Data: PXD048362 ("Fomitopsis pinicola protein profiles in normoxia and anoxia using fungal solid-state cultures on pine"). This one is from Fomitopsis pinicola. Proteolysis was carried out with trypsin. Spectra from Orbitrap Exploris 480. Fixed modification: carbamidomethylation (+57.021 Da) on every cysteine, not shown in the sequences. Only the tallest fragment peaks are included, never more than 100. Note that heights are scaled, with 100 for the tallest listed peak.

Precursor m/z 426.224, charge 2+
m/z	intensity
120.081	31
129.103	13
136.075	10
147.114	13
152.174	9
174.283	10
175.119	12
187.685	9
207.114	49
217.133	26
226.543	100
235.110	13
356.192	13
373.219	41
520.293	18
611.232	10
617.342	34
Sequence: SFPFPTR, very likely, 95%
Molecular formula: C41H58N10O10
Monoisotopic mass: 850.4337 Da
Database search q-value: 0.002
From protein: Glycoside hydrolase family 5 C-terminal domain-containing protein (FOMPIDRAFT_151051, S8FUX8)
Neutral mass: 850.433 Da
Residues the ladder does not order: S1-F2, P5-T6
Ion assignments: 120.08 is imm. F, 175.12 is y1, 207.11 is a2, 235.11 is b2, 356.19 is y3-NH3, 373.22 is y3, 520.29 is y4, 617.34 is y5